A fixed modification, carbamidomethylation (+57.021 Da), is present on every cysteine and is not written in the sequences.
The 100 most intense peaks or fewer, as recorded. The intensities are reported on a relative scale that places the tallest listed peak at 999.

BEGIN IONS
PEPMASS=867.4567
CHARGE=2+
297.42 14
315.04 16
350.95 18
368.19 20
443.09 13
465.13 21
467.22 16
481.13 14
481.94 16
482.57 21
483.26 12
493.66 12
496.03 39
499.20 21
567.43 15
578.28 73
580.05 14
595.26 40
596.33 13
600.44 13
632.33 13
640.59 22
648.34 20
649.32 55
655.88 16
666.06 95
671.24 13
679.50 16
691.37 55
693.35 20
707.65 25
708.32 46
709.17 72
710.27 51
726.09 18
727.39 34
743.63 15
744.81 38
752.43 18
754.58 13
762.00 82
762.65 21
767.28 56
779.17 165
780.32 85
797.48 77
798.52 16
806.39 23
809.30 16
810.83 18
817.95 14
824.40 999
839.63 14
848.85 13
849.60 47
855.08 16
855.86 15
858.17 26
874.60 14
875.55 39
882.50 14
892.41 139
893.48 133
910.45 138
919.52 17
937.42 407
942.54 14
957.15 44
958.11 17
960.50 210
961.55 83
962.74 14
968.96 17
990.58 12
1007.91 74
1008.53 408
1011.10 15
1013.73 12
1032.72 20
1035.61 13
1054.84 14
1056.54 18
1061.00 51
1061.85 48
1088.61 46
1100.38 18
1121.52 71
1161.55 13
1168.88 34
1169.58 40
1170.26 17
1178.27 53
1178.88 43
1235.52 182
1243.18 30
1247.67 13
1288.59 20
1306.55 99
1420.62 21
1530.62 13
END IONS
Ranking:
  LSLNAGGLALPSFSDSGK	0.99
Modified residues: none
Error: -0.4 ppm
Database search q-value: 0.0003
Precursor neutral mass: 1732.899 Da
Order not fixed by the main ion series: L1-S2, S12-K18
Fragment assignments: 499.20: b5; 595.26: b7-H2O; 708.32: b8-H2O; 727.39: y7; 767.28: y16²⁺; 779.17: b9-H2O; 780.32: b9-H2O M+1; 797.48: b9; 798.52: b9 M+1; 806.39: y8-H2O; 824.40: y8; 892.41: b10-H2O; 910.45: b10; 937.42: y9; 1008.53: y10; 1121.52: y11; 1235.52: y13; 1306.55: y14; 1420.62: y15

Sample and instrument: The sample was taken from Oryza sativa. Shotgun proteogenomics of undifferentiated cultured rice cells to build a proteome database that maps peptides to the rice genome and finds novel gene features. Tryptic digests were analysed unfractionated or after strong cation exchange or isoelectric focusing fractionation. Sample conditions: material: undifferentiated cultured cells; extract: tryptic digest. Protease for the digest: trypsin. The peptides were measured on LTQ Orbitrap. Fragment masses are of low resolution, good to about 0.5 m/z.